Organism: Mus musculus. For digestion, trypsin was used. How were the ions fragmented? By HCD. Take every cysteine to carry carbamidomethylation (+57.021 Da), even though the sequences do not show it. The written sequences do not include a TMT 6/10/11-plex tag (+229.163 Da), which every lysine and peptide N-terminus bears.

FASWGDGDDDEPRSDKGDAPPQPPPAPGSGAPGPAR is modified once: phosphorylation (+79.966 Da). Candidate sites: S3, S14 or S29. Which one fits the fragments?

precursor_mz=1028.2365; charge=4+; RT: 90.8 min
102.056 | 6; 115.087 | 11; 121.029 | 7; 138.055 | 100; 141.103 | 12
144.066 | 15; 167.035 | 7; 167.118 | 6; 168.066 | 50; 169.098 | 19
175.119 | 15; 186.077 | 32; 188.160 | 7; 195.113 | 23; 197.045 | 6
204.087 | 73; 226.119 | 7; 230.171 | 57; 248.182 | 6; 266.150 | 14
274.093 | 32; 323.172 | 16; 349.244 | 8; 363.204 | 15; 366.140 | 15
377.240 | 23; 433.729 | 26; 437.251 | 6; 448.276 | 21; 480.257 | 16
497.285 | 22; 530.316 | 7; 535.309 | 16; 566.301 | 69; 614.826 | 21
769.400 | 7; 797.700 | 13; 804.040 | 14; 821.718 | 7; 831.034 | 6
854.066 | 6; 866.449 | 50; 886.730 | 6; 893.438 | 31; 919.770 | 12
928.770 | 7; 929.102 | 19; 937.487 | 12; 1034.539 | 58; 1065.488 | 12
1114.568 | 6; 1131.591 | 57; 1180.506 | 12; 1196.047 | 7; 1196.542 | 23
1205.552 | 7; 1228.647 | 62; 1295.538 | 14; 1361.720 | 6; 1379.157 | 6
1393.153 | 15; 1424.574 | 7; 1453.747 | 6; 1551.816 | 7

The signal assigned to b(3) at 535.309, b(6) at 893.438 and b(10) at 1295.538 is compatible with S14 and not with S3. The assignment to S14 agrees with y(13)(2+) at 566.301, y(12) at 1034.539 and y(14) at 1228.647, while the assignment to S29 does not. Localized to S14: FASWGDGDDDEPRS[Phospho]DKGDAPPQPPPAPGSGAPGPAR.

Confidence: high, 99%
Fragment annotation:
- 175.119: y(1)
- 497.285: y(5)
- 769.400: y(9)
- 866.449: y(10)
- 433.729: y(10)(2+)
- 937.487: y(11)
- 1034.539: y(12)
- 1131.591: y(13)
- 566.301: y(13)(2+)
- 1228.647: y(14)
- 614.826: y(14)(2+)
- 1453.747: y(16)
- 377.240: b(1)
- 448.276: b(2)
- 535.309: b(3)
- 893.438: b(6)
- 1065.488: b(8)
- 1180.506: b(9)
- 1295.538: b(10)
- 1424.574: b(11)
- 480.257: y(5)-17
- 1114.568: y(13)-17
- 1196.047: b(18)-98(2+)
- 349.244: a(1)
- 141.103: AP-28 internal
- 167.118: PP-28 internal
- 169.098: AP internal
- 195.113: PP internal
- 226.119: PQ internal
- 266.150: APP internal
- 323.172: PPQ internal
- 363.204: PPPA internal
- 530.316: DKG internal
- 102.056: immonium E
- 230.171: tag ion